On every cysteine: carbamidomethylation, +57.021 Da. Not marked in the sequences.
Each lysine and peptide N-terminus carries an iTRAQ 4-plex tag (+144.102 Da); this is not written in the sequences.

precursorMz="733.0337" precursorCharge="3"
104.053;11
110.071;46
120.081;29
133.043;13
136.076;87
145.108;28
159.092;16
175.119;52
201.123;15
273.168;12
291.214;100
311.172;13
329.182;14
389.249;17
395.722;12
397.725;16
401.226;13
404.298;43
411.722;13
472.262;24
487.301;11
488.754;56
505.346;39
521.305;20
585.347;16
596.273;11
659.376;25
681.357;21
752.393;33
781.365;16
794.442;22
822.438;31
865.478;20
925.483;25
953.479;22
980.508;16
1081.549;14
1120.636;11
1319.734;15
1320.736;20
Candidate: RGFPGYMYTDLATIYER
Conf.: very strong
Chemical formula: C98[13C]3H149N24[15N]O28S; Calculated mass: 2196.0796 Da; Share of listed intensity explained: 44%; Cleavages seen: 9 of 16; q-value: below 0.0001; Neutral mass: 2196.079 Da
Peaks accounted for: 175.119 is y_1 | 681.357 is y_5 | 752.393 is y_6 | 865.478 is y_7 | 980.508 is y_8 | 1081.549 is y_9 | 659.376 is b_5 | 822.438 is b_6 | 411.722 is b_6^2+ | 953.479 is b_7 | 794.442 is a_6 | 925.483 is a_7 | 104.053 is imm M | 120.081 is imm F | 136.076 is imm Y | 145.108 is intact tag

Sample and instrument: The sample was taken from Mus musculus. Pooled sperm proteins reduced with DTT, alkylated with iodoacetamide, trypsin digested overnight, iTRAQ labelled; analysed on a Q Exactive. Sample details: material: sperm; itraq mix: Cmtm4 knockout and wild type. Proteins were cut into peptides with trypsin. Run on Q Exactive.